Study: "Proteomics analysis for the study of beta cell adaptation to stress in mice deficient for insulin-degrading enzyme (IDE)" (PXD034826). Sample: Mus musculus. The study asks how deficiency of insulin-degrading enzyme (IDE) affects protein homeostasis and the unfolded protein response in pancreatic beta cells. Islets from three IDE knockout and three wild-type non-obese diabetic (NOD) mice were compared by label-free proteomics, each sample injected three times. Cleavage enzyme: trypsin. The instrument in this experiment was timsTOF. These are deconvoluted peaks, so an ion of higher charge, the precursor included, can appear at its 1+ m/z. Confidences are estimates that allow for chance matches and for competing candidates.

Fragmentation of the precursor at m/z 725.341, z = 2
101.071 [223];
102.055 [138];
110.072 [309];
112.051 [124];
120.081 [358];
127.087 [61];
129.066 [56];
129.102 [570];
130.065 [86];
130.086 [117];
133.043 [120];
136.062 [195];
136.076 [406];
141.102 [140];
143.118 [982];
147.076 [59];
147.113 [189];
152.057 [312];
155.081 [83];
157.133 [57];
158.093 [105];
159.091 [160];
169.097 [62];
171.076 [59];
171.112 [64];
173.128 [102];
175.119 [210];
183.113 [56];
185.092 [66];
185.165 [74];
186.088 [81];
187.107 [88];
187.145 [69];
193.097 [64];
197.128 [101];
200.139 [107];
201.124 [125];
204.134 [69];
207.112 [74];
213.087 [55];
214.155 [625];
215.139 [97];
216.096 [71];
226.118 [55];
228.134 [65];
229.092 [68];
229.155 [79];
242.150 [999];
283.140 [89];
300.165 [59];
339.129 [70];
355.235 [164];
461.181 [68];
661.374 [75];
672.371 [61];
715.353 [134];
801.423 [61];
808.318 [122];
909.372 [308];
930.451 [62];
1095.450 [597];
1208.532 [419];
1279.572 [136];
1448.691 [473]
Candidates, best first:
- [Carbamidomethyl]-IAIWTTEC[Carbamidomethyl]ENR | 0.80
Measured neutral mass: 1448.667 Da
Matched peaks:
* 175.119 = y1 +R
* 808.318 = y6
* 909.372 = y7 +T
* 1095.450 = y8 +W
* 1208.532 = y9 +I
* 1279.572 = y10 +A
* 171.112 = b1 +[Carbamidomethyl]-I
* 242.150 = b2 +A
* 355.235 = b3 +I
* 158.093 = y1-NH3
* 143.118 = a1
* 214.155 = a2
* 102.055 = immonium E
* 133.043 = immonium C(cam)
* 159.091 = immonium W